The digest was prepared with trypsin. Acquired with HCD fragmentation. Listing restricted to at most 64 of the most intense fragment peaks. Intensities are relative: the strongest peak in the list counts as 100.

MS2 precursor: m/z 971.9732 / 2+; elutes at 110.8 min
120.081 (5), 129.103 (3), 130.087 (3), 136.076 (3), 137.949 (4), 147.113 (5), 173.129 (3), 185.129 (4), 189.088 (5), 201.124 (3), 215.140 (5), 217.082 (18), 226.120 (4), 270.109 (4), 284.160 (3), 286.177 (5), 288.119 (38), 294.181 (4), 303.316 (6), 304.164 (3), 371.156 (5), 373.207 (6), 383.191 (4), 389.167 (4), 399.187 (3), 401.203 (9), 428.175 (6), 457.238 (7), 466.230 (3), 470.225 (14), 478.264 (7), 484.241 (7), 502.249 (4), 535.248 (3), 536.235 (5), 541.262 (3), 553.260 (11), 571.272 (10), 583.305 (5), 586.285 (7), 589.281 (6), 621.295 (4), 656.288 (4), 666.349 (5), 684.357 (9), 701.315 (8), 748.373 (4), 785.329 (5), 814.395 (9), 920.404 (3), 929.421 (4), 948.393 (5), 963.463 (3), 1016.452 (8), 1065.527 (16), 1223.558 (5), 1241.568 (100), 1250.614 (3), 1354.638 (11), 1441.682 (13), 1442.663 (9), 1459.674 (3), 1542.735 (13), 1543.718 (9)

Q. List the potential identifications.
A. {"SEALTSLPQSDIDEYFK": "99%"}

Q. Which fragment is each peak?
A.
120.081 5 F immonium
129.103 3 y1-H2O
130.087 3 y1-NH3
136.076 3 Y immonium
137.949 4 unknown
147.113 5 y1
173.129 3 int SL-CO
185.129 4 int AL
189.088 5 a2
201.124 3 int SL
215.140 5 int LT
217.082 18 b2
226.120 4 int PQ
270.109 4 b3-H2O
284.160 3 unknown
286.177 5 int ALT
288.119 38 b3
294.181 4 y2
303.316 6 unknown
304.164 3 unknown
371.156 5 unknown
373.207 6 a4
383.191 4 b4-H2O
389.167 4 unknown
399.187 3 unknown
401.203 9 b4
428.175 6 int PQSD
457.238 7 y3
466.230 3 unknown
470.225 14 unknown
478.264 7 unknown
484.241 7 b5-H2O
502.249 4 b5
535.248 3 unknown
536.235 5 unknown
541.262 3 int PQSDI
553.260 11 unknown
571.272 10 b6-H2O
583.305 5 unknown
586.285 7 y4
589.281 6 b6
621.295 4 y10^2
656.288 4 int PQSDID
666.349 5 unknown
684.357 9 b7-H2O
701.315 8 y5
748.373 4 unknown
785.329 5 unknown
814.395 9 y6
920.404 3 unknown
929.421 4 y7
948.393 5 unknown
963.463 3 prec-NH3^2
1016.452 8 y8
1065.527 16 unknown
1223.558 5 y10-H2O
1241.568 100 y10
1250.614 3 unknown
1354.638 11 y11
1441.682 13 y12
1442.663 9 unknown
1459.674 3 unknown
1542.735 13 y13
1543.718 9 unknown